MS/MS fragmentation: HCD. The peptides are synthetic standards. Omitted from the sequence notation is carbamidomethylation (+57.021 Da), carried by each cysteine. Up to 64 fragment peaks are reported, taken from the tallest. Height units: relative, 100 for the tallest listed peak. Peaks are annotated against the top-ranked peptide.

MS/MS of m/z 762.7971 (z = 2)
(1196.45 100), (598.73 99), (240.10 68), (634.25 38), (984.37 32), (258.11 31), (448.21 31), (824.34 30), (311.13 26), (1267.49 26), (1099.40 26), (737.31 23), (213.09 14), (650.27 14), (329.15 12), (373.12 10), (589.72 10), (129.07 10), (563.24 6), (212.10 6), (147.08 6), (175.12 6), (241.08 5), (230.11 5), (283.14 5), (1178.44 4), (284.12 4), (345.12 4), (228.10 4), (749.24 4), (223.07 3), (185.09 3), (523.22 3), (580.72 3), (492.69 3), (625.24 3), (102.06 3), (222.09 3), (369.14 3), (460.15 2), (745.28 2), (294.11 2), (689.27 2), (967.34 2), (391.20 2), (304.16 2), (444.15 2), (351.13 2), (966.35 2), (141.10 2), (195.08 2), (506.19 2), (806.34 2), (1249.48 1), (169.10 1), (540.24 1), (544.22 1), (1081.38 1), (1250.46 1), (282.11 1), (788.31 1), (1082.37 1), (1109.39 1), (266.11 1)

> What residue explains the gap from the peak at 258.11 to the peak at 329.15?
The gap equals 71.04 and corresponds to alanine (A), which has a residue mass of 71.04.

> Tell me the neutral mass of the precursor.
1523.580 Da [(m/z − 1.00728) × 2].

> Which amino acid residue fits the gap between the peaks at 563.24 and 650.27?
The peaks are 87.03 apart, matching serine (S) with residue mass 87.03.

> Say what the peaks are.
175.12: y1
304.16: y2
391.20: y3
448.21: y4
563.24: y5
650.27: y6
737.31: y7
824.34: y8
984.37: y9
492.69: y9^2
1099.40: y10
1196.45: y11
598.73: y11^2
1267.49: y12
634.25: y12^2
258.11: b2
329.15: b3
967.34: y9-NH3
1081.38: y10-H2O
1082.37: y10-NH3
1178.44: y11-H2O
589.72: y11-H2O^2
1249.48: y12-H2O
1250.46: y12-NH3
625.24: y12-H2O^2
689.27: y13-H2O^2
240.10: b2-H2O
311.13: b3-H2O
523.22: b5-H2O
102.06: a1
230.11: a2
141.10: internal AP-CO
169.10: internal AP
185.09: internal PD-CO
213.09: internal PD
284.12: internal APD
373.12: internal PDC
444.15: internal APDC
460.15: internal PDCS

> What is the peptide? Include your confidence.
EQAPDCSSSDGSER
Estimated probability: 0.99

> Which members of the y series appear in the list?
y1, y2, y3, y4, y5, y6, y7, y8, y9, y10, y11 and y12.